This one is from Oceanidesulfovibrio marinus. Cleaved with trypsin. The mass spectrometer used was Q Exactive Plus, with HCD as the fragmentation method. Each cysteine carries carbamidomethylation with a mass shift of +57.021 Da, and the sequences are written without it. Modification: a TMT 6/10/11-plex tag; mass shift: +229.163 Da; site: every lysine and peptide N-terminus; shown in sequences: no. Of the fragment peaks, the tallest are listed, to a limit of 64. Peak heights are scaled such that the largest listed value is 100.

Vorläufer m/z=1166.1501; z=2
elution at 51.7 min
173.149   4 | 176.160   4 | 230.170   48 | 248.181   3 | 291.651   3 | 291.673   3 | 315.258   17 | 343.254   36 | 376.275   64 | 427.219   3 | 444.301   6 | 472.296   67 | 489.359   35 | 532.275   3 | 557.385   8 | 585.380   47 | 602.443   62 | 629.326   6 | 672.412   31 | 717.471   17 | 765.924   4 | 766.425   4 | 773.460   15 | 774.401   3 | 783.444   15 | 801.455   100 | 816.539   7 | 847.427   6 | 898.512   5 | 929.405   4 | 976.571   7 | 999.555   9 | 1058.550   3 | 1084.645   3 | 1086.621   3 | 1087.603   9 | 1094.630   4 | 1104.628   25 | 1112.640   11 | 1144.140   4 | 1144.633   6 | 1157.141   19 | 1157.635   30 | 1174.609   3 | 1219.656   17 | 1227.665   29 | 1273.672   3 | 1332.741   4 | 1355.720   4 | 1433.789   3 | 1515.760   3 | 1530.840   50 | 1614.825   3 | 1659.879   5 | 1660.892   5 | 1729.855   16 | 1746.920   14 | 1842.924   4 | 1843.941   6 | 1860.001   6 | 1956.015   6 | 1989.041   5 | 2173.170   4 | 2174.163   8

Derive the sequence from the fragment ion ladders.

The precursor at m/z 1166.1501, charge 2+, has a neutral mass of 2330.286 Da.

y fragments, read from the C-terminus, starting with one water and one proton (19.018):
y1 376.275: +357.257 = K(+229.16)
y2 489.359: +113.084 = L/I
y3 602.443: +113.084 = L/I
y4 717.471: +115.028 = D
y5 816.539: +99.068 = V
y6 976.571: +160.032 = C(+57.02)
y7 1104.628: +128.057 = Q
y8 1219.656: +115.028 = D
y9 1332.741: +113.085 = L/I
y10 1433.789: +101.048 = T
y11 1530.840: +97.051 = P
y12 1659.879: +129.039 = E
y13 1746.920: +87.041 = S
y14 1860.001: +113.081 = L/I
y15 1989.041: +129.040 = E
MH+ exceeds the last y ion by 342.25, corresponding to L/I with the terminal +229.16

For the b series, read from the N-terminus and start from a proton (1.007):
b1 343.254: +342.247 = L/I with the terminal +229.16
b2 472.296: +129.042 = E
b3 585.380: +113.084 = L/I
b4 672.412: +87.032 = S
b5 801.455: +129.043 = E
b6 898.512: +97.057 = P
b7 999.555: +101.043 = T
b8 1112.640: +113.085 = L/I
b9 1227.665: +115.025 = D
b10 1355.720: +128.055 = Q
b11 1515.760: +160.040 = C(+57.02)
b12 1614.825: +99.065 = V
b13 1729.855: +115.030 = D
b14 1842.924: +113.069 = L/I
b15 1956.015: +113.091 = L/I
Taking water and the last b ion from MH+ leaves 357.27 = K(+229.16)

IEISEPTIDQCVDILK matches; calculated mass 2330.281 Da. Telling L from I takes more than these masses.

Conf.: 99%
Explained peaks: y_1 at 376.275; y_2 at 489.359; y_3 at 602.443; y_4 at 717.471; y_5 at 816.539; y_6 at 976.571; y_7 at 1104.628; y_8 at 1219.656; y_9 at 1332.741; y_10 at 1433.789; y_11 at 1530.840; y_11++ at 765.924; y_12 at 1659.879; y_13 at 1746.920; y_14 at 1860.001; y_15 at 1989.041; b_1 at 343.254; b_2 at 472.296; b_3 at 585.380; b_4 at 672.412; b_5 at 801.455; b_6 at 898.512; b_7 at 999.555; b_8 at 1112.640; b_9 at 1227.665; b_10 at 1355.720; b_11 at 1515.760; b_12 at 1614.825; b_13 at 1729.855; b_14 at 1842.924; b_15 at 1956.015; y_7-H2O at 1086.621; y_7-NH3 at 1087.603; b_5-H2O at 783.444; b_8-H2O at 1094.630; a_1 at 315.258; a_2 at 444.301; a_3 at 557.385; a_5 at 773.460; a_8 at 1084.645; p-H2O++ at 1157.141; p-NH3++ at 1157.635; int. ISEP at 427.219; cleaved tag at 230.170; y_11++ isotope at 766.425; y_12 isotope at 1660.892; b_14 isotope at 1843.941
Probable co-eluting peptide: GMNIENAVVIVDETQNLSR (2+), giving b_3 at 532.275; b_5 at 774.401; y_7 at 847.427; b_8 at 1058.550; y_10 at 1174.609; y_11 at 1273.672